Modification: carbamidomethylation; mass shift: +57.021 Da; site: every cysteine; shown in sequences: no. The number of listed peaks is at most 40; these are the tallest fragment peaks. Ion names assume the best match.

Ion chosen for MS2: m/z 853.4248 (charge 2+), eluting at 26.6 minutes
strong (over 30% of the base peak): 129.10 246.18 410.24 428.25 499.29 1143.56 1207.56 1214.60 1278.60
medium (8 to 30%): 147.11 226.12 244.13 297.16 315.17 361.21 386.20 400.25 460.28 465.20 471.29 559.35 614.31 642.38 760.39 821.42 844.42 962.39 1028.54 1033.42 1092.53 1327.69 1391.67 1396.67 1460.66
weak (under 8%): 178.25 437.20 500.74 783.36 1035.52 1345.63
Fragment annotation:
y1-H2O: 129.10
b4: 428.25
y11: 1207.56
b4-H2O: 410.24
y12: 1278.60
y2: 246.18
y12-CH4SO: 1214.60
y11-CH4SO: 1143.56
b5: 499.29
b3-H2O: 297.16
y10: 1092.53
b3: 315.17
y10-CH4SO: 1028.54
y1: 147.11
y3: 361.21
b6: 614.31
y4: 460.28
y13-CH4SO: 1327.69
p-CH4SO^2: 821.42
y14^2: 760.39
int DK: 244.13
y13: 1391.67
b14: 1460.66
a4: 400.25
y6-CH4SO: 642.38
b14-CH4SO: 1396.67
a5: 471.29
p-H2O^2: 844.42
y5: 559.35
y9: 1035.52
b10^2: 500.74
b13: 1345.63
Leading candidate: ADKLAN[Deamidated]GSNQM[Oxidation]VVDVK
Match confidence: very high, 99%
Modified residues: deamidation on N6 and oxidation on M11 | Formula: C70H120N20O27S | Calculated mass: 1704.8353 Da | Explained intensity: 91%

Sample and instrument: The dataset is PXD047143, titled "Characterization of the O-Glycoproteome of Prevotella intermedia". Sample source (organism): Prevotella intermedia ATCC 25611 = DSM 20706. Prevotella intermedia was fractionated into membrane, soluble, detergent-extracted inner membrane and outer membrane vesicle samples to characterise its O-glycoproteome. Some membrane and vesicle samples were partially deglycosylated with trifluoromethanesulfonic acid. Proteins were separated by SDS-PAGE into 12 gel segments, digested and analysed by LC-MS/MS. Recorded for this sample: strain: ATCC 25611. The protease here was trypsin. Instrument = Orbitrap Fusion Lumos.